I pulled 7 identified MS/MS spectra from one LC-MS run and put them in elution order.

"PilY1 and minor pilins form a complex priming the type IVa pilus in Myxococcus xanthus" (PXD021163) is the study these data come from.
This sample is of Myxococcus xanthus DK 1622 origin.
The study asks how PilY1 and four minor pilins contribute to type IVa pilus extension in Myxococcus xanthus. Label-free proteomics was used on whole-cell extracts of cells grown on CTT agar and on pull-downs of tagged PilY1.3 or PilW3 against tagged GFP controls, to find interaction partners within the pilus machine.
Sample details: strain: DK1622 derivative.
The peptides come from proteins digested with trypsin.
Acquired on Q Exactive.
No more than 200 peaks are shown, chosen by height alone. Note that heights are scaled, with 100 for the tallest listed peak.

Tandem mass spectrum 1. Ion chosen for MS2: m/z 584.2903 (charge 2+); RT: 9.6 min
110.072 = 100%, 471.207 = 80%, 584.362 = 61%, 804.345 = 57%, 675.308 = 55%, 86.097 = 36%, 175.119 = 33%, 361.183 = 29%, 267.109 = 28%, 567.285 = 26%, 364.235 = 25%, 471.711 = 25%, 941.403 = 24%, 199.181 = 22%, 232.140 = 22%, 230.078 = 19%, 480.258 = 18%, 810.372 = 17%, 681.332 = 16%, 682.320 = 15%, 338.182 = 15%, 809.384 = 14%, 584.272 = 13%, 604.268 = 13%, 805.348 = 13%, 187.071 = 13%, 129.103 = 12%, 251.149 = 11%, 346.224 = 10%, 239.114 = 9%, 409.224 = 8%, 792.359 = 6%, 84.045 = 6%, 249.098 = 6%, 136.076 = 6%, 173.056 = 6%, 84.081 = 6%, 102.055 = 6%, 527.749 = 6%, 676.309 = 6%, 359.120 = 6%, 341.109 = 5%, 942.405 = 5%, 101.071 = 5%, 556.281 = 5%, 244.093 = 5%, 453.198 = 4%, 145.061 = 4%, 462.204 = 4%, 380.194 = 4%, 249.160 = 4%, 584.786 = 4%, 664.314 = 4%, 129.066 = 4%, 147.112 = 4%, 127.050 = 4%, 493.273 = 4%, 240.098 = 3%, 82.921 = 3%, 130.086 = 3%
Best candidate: LLHEAQDEGR (almost certain)
Elemental formula: C48H78N16O18
Observed mass: 1166.566 Da
Order taken from the database: Q6-D7
Peaks accounted for:
imm E-H2O 84.05
imm L/I 86.10
imm Q 101.07
imm E 102.06
imm H 110.07
y1 175.12
int. EG 187.07
a2 199.18
y2 232.14
int. HE-CO 239.11
int. QD 244.09
int. HE-H2O 249.10
int. LH 251.15
int. HE 267.11
b3-H2O 346.22
y3 361.18
b3 364.24
int. LHE 380.19
y8-H2O^2 462.20
y8^2 471.21
y8^2 isotope 471.71
b4 493.27
y9^2 527.75
y5 604.27
y6 675.31
y6 isotope 676.31
y7 804.35
y7 isotope 805.35
y8 941.40
y8 isotope 942.41

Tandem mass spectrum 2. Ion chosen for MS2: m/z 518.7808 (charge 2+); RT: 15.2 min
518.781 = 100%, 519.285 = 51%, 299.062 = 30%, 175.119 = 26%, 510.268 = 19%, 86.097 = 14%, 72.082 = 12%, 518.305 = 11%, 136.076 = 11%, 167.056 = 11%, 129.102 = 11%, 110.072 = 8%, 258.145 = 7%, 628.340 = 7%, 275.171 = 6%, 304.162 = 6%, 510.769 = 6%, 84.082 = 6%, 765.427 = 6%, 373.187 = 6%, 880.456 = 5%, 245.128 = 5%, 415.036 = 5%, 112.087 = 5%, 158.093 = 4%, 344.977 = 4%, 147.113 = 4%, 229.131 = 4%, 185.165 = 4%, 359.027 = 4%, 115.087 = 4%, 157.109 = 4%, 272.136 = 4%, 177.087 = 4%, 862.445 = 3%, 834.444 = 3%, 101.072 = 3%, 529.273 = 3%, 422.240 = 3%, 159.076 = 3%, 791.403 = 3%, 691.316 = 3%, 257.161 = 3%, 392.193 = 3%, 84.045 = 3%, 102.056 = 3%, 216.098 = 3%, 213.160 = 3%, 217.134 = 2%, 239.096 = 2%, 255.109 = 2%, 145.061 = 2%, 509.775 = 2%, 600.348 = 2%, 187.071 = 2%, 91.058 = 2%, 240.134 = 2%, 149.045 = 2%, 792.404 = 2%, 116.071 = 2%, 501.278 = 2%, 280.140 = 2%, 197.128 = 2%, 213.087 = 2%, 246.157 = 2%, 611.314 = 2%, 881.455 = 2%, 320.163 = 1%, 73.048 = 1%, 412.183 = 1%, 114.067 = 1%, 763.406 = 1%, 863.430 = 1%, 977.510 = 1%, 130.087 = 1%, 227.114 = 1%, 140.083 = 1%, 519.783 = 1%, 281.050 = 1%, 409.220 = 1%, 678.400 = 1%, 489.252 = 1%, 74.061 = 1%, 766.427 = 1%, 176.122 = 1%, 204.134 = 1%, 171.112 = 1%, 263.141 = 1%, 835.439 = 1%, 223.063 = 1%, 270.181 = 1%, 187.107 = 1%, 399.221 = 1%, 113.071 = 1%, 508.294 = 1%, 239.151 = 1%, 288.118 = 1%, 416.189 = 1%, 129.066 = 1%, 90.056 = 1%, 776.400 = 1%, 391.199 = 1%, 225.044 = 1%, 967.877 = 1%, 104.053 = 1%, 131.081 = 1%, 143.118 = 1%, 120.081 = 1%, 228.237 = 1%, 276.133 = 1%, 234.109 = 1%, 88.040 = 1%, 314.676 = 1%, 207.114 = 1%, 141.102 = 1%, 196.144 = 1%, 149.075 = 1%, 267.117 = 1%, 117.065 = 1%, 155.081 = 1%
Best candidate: RDSGIVYAR (almost certain)
Elemental formula: C44H73N15O14
Observed mass: 1035.547 Da
Order taken from the database: none
Peaks accounted for:
imm V 72.08
imm L/I 86.10
imm D 88.04
imm R-NH3 112.09
imm Y 136.08
y1-H2O 157.11
y1-NH3 158.09
y1 175.12
y1 isotope 176.12
y2-NH3 229.13
int. SGI-H2O 240.13
y2 246.16
b2-NH3 255.11
int. SGI 258.15
int. GIV 270.18
b2 272.14
b6^2 314.68
y3-NH3 392.19
y3 409.22
b4 416.19
a5 501.28
y4 508.29
prec-H2O^2 509.78
prec-NH3^2 510.27
prec-NH3^2 isotope 510.77
prec^2 518.78
prec^2 isotope 519.29
prec^2 2nd isotope 519.78
b5 529.27
a6 600.35
b6-NH3 611.31
b6 628.34
y6 678.40
y7 765.43
y7 isotope 766.43
b7 791.40
b7 isotope 792.40
a8 834.44
b8 862.45
y8-NH3 863.43
y8 880.46
y8 isotope 881.46

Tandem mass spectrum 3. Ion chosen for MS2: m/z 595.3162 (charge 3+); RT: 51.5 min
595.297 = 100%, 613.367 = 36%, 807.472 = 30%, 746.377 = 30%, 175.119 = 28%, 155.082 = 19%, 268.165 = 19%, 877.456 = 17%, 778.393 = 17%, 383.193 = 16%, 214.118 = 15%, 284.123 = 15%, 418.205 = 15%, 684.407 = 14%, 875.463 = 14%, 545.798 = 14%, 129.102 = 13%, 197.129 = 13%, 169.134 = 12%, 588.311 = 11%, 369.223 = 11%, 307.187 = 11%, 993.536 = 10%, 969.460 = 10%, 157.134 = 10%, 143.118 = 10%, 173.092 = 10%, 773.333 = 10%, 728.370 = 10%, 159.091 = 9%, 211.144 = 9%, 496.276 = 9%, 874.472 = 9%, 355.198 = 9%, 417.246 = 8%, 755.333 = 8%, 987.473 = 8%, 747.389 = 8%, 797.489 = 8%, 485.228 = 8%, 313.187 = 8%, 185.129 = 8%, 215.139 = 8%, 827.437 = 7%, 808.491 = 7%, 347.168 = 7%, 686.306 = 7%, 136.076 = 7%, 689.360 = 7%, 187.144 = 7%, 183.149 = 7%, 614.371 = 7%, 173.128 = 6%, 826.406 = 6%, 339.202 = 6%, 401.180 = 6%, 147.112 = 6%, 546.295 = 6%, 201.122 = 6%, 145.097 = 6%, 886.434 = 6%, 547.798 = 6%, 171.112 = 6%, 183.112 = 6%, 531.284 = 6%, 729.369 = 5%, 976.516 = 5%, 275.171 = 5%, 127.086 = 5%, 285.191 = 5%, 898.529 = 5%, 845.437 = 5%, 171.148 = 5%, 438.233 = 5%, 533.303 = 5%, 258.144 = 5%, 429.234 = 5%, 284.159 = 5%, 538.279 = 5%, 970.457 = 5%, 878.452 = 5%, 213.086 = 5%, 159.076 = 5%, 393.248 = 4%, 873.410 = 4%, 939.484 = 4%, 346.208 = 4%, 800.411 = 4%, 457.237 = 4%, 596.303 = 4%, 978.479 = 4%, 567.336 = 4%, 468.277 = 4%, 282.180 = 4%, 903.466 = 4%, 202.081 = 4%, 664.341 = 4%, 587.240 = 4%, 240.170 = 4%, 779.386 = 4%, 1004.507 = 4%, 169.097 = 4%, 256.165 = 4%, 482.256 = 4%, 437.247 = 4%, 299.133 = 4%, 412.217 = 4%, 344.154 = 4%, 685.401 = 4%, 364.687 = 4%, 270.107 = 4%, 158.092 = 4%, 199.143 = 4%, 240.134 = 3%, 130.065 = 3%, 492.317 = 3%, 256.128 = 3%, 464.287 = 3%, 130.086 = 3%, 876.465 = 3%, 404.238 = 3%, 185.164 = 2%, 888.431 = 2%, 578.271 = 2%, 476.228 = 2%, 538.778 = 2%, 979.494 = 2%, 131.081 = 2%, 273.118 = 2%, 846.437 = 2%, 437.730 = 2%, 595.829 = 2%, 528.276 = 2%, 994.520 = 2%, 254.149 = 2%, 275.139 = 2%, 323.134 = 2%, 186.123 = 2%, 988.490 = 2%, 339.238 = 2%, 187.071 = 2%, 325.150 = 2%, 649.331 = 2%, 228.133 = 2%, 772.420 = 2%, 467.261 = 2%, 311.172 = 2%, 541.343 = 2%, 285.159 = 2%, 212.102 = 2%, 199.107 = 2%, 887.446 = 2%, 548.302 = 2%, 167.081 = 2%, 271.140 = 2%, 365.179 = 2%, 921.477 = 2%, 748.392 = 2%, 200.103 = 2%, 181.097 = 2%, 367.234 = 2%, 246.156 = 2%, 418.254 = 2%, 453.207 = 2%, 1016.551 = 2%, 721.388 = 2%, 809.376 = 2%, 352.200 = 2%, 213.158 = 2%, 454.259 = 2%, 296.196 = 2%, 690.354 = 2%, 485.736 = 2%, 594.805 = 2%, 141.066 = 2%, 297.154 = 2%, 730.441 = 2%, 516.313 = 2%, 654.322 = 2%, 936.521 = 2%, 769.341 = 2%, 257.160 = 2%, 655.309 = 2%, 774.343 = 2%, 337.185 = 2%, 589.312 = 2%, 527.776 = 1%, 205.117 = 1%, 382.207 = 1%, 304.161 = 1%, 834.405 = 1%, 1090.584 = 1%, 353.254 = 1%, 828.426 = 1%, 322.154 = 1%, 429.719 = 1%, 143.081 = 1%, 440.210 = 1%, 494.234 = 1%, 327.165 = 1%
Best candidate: ATGNIAGSPGLVGTGIAGDR (almost certain)
Elemental formula: C74H126N24O27
Observed mass: 1782.927 Da
Order taken from the database: A1-T2, G3-N4, G7-G10, G18-D19
Peaks accounted for:
a2 145.10
b2-H2O 155.08
y1-NH3 158.09
b2 173.09
y1 175.12
b3-H2O 212.10
int. VGT-H2O 240.13
int. VGT 258.14
int. PGL 268.17
y2-NH3 273.12
int. GSPG 299.13
b4 344.15
y3 347.17
int. SPGL 355.20
y8-H2O^2 364.69
y8-NH3^2 365.18
int. PGLV 367.23
y4-NH3 401.18
y4 418.21
b5-NH3 440.21
b5 457.24
b6 528.28
y5 531.28
y12-H2O^2 547.80
y12-H2O^2 isotope 548.30
y6 588.31
y6 isotope 589.31
b8-H2O 654.32
b8-NH3 655.31
y15^2 664.34
y7 689.36
y8-H2O 728.37
y8-H2O isotope 729.37
y8 746.38
b10-NH3 809.38
b10 826.41
y9-H2O 827.44
y9-NH3 828.43
y9 845.44
y9 isotope 846.44
b11-H2O 921.48
b11 939.48

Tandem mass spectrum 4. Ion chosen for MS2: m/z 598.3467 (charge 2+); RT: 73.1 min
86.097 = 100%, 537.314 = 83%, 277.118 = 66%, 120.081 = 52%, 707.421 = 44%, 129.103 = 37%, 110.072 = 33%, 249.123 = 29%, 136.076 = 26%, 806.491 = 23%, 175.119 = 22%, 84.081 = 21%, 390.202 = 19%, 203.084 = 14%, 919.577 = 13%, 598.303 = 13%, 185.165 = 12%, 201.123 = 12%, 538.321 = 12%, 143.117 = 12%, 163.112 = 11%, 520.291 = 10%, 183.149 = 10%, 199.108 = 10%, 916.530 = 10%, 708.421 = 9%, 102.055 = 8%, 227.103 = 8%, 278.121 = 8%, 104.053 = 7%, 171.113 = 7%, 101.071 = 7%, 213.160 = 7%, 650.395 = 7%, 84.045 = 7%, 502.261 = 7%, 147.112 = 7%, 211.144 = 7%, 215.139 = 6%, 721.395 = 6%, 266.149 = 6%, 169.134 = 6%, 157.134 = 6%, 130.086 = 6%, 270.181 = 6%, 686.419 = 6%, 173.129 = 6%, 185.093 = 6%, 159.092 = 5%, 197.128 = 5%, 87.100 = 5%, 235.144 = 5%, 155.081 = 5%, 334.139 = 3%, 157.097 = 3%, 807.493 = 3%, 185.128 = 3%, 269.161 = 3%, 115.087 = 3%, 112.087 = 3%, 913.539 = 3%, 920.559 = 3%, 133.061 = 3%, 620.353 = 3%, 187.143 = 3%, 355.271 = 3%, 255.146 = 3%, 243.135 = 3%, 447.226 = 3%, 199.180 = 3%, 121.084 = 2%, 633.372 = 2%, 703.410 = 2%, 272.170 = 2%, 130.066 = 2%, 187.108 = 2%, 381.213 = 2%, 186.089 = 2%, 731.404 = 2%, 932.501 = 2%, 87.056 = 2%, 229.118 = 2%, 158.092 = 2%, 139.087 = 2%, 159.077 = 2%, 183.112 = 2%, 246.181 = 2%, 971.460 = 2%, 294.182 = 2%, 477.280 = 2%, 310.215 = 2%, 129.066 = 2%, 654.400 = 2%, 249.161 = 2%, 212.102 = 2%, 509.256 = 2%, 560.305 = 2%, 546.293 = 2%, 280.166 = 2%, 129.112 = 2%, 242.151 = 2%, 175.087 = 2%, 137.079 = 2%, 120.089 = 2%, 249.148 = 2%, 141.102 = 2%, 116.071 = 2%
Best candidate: FELVGIPPAPR (almost certain)
Elemental formula: C57H90N14O14
Observed mass: 1194.679 Da
Order taken from the database: F1-E2, P7-A9
Peaks accounted for:
imm E-H2O 84.05
imm L/I 86.10
imm L/I isotope 87.10
imm E 102.06
imm R-NH3 112.09
imm F 120.08
imm F isotope 121.08
int. VG-CO 129.10
imm R 129.11
int. GI-CO 143.12
int. VG 157.10
y1-NH3 158.09
int. GI 171.11
y1 175.12
int. IP-CO 183.15
int. LV-CO 185.17
int. IP 211.14
int. LV 213.16
int. EL-CO 215.14
int. EL 243.14
a2 249.12
y2-NH3 255.15
int. PPA 266.15
y5^2 269.16
int. LVG 270.18
y2 272.17
b2 277.12
b2 isotope 278.12
b3 390.20
y5-NH3 520.29
y5 537.31
y5 isotope 538.32
b5 546.29
y6-NH3 633.37
y6 650.40
y7 707.42
y7 isotope 708.42
y8 806.49
y8 isotope 807.49
y9 919.58

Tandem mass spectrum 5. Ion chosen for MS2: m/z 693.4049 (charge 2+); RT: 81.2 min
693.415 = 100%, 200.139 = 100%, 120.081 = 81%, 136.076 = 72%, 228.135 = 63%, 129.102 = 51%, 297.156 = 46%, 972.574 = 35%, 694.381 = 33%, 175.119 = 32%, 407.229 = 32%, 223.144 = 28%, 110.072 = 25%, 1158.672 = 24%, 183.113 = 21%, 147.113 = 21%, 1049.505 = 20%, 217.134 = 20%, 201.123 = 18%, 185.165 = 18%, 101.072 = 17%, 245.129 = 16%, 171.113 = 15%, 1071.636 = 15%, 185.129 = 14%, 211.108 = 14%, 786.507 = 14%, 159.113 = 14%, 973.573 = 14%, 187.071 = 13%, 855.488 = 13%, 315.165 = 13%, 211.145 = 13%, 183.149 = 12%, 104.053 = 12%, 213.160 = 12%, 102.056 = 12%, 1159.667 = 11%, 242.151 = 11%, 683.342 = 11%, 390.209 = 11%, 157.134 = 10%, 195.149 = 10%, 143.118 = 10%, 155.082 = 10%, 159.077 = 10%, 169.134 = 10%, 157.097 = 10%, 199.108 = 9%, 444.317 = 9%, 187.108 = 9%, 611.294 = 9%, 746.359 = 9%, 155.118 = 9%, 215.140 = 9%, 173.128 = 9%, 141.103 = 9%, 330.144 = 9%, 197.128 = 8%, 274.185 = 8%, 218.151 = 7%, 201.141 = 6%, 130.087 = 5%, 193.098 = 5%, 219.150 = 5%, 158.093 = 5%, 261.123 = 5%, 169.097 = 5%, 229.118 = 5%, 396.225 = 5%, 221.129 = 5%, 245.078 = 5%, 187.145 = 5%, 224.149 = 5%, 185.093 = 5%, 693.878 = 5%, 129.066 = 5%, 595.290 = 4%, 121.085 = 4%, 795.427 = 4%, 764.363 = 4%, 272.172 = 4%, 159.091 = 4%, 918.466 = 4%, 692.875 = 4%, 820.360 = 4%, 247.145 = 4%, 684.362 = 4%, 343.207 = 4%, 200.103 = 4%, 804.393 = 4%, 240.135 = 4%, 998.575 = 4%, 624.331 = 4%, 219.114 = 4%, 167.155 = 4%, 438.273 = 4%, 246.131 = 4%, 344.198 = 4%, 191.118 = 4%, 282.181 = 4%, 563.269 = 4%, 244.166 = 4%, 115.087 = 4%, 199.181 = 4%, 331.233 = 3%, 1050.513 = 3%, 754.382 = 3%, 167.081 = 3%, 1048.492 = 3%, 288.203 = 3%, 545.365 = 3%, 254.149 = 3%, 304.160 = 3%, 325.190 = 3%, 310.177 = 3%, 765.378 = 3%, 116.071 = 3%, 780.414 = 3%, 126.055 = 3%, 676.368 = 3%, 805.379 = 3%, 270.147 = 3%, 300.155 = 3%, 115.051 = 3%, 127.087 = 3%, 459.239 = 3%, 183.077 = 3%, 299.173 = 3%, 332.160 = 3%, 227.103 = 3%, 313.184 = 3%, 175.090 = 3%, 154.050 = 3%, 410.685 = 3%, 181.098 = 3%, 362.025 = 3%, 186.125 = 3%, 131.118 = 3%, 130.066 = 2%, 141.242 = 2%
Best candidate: NLSVGEGALTLLAK (almost certain)
Elemental formula: C61H108N16O20
Observed mass: 1384.795 Da
Order taken from the database: N1-L2, G5-E6, G7-L9
Peaks accounted for:
imm E 102.06
y1-H2O 129.10
y1-NH3 130.09
y1 147.11
a2 200.14
y2-NH3 201.12
a2 isotope 201.14
b2-NH3 211.11
y2 218.15
b2 228.14
int. GAL 242.15
b3-H2O 297.16
b3 315.17
y3 331.23
b4-H2O 396.23
y4 444.32
y5 545.37
y8 786.51
y10 972.57
y10 isotope 973.57
y11 1071.64
y12 1158.67
y12 isotope 1159.67
Apparently also in the isolation window: TDLRPTYAYVFVADEDVAAFEATHGKPHGER (5+), giving y1 175.12, y2 304.16, y5 595.29, b6 684.36, y7 780.41, b8 918.47

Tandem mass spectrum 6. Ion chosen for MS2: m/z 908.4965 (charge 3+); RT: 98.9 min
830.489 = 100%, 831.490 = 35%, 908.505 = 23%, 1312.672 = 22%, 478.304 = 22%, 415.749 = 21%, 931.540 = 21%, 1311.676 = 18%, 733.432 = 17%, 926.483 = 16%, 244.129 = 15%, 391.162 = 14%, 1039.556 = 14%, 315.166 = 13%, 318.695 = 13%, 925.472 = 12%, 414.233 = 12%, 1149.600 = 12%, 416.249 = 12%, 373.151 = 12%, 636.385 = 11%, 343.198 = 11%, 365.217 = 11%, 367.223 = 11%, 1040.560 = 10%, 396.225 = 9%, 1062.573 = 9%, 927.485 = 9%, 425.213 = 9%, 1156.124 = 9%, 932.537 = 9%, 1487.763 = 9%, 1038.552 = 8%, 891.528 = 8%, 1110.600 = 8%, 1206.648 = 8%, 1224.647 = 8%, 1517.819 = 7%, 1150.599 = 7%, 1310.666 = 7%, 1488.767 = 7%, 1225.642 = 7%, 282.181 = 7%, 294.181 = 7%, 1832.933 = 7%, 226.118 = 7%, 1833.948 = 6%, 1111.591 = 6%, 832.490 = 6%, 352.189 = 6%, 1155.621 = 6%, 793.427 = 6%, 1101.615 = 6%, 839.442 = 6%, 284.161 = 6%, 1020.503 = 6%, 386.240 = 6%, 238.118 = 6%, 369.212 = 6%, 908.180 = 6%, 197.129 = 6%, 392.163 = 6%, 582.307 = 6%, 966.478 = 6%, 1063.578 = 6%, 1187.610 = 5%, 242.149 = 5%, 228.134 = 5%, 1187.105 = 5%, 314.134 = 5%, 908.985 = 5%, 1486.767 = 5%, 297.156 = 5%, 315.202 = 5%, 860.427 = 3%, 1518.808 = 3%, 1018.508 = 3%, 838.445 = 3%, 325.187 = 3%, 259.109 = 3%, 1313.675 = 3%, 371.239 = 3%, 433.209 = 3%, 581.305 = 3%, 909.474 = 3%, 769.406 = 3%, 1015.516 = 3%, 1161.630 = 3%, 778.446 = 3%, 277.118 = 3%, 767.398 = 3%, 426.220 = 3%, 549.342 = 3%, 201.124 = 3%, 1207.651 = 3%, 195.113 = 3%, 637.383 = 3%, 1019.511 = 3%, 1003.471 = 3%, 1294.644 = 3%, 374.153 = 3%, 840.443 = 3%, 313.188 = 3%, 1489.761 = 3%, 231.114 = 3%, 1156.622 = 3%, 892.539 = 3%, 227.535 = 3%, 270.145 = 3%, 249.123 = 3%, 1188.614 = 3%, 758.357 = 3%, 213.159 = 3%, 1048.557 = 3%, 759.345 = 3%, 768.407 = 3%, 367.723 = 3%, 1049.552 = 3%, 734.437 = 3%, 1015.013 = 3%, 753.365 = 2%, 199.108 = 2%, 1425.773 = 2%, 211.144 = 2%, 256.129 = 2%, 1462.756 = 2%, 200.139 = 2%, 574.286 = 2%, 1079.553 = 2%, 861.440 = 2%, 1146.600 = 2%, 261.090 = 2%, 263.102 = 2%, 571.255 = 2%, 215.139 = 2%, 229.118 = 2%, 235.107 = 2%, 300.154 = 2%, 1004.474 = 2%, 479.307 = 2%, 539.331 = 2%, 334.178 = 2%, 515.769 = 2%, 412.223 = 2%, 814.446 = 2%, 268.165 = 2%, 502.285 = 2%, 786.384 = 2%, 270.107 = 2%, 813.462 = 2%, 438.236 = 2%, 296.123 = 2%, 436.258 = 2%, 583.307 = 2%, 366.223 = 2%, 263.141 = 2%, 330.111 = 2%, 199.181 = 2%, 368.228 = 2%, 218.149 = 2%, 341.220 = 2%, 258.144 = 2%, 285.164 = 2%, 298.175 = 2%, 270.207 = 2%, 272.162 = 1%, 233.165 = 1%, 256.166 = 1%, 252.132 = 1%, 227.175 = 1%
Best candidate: TAAVAPPVALPSMPSALSMTPPPPAPVR (highly likely)
Elemental formula: C123H203N31O34S2
Observed mass: 2722.468 Da
Order taken from the database: T1-A3, P6-A9, P11-M13, P14-L17, P24-A25, P26-R28
Peaks accounted for:
int. PP 195.11
int. PV 197.13
int. TP 199.11
int. LS 201.12
int. LP 211.14
b3-H2O 226.12
int. PSA-H2O 238.12
int. AAV 242.15
b3 244.13
int. PSA 256.13
int. VAP 268.17
int. SAL 272.16
int. ALP 282.18
int. PPV 294.18
int. LPS 298.18
int. AAVA 313.19
a4 315.20
y6^2 318.70
b4-H2O 325.19
b4 343.20
int. VAPP 365.22
int. VAPP isotope 366.22
y7^2 367.22
y7^2 isotope 367.72
y7^2 2nd isotope 368.23
int. ALPS 369.21
y3 371.24
a5 386.24
b5-H2O 396.23
b5 414.23
y8^2 415.75
y8^2 isotope 416.25
int. LSMT 433.21
int. PPVAL 478.30
int. PPVAL isotope 479.31
y5 539.33
int. PSMPSA 571.26
y6 636.39
y6 isotope 637.38
y7 733.43
y7 isotope 734.44
b9 778.45
y8-NH3 813.46
y8 830.49
y8 isotope 831.49
y8 2nd isotope 832.49
b10 891.53
b10 isotope 892.54
y9 931.54
y9 isotope 932.54
y10 1062.57
y10 isotope 1063.58
y23-H2O^2 1146.60
y11 1149.60
y11 isotope 1150.60
y23^2 1155.62
y23^2 isotope 1156.12
y23^2 2nd isotope 1156.62
b13 1206.65
b13 isotope 1207.65
y15 1517.82
y18 1832.93
y18 isotope 1833.95

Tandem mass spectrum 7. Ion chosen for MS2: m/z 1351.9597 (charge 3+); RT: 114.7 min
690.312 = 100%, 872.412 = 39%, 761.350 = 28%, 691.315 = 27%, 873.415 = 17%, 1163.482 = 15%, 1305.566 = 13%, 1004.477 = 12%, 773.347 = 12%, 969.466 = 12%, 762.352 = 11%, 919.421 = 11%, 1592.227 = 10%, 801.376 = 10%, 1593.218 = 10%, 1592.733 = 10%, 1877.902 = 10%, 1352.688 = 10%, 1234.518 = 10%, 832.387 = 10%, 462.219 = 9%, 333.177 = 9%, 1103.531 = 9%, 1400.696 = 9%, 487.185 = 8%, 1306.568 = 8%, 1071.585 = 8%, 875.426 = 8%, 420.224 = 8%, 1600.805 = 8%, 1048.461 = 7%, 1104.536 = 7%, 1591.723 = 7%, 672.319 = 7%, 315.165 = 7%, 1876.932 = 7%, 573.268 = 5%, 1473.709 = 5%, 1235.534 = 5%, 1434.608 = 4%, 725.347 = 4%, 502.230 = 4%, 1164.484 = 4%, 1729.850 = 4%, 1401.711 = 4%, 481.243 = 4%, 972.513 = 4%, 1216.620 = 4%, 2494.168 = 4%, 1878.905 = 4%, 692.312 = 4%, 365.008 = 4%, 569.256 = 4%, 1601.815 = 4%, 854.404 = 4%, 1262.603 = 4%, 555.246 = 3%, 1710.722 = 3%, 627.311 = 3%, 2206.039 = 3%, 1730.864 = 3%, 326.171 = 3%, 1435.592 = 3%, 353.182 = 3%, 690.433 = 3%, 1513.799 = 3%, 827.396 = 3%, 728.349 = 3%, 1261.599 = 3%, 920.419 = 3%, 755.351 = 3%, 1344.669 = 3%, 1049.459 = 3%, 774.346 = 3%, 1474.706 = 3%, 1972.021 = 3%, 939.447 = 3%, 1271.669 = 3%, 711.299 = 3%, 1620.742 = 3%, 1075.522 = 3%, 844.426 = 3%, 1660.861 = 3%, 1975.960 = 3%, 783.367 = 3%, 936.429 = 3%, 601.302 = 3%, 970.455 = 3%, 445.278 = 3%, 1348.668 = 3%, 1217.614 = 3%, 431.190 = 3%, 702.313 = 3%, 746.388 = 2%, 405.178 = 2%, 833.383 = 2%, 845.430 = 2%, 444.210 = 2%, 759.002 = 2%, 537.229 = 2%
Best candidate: VFGPEAAEAPPPQGPTAEEVLQEFQEAADESAAPMEEGK (highly likely)
Elemental formula: C176H265N43O65S
Observed mass: 4052.857 Da
Order taken from the database: V1-A6, A7-E8, P11-G14, P15-Q25, P34-M35, E37-K39
Peaks accounted for:
y3-H2O 315.17
y3 333.18
int. QEF 405.18
int. PPPQ 420.22
int. FGPE 431.19
y4-H2O 444.21
y4 462.22
int. PQGPT 481.24
int. PMEE 487.19
int. PEAAEA 569.26
b6 601.30
y6 690.31
y6 isotope 691.32
y6 2nd isotope 692.31
y7 761.35
y7 isotope 762.35
b8-H2O 783.37
b8 801.38
y8 832.39
y8 isotope 833.38
b9-H2O 854.40
b9 872.41
b9 isotope 873.42
y9 919.42
y9 isotope 920.42
b10 969.47
y10 1048.46
y10 isotope 1049.46
y11 1163.48
y11 isotope 1164.48
y12 1234.52
y13 1305.57
y13 isotope 1306.57
b14 1348.67
y14 1434.61
y30^2 1591.72
y30^2 isotope 1592.23
y30^2 2nd isotope 1592.73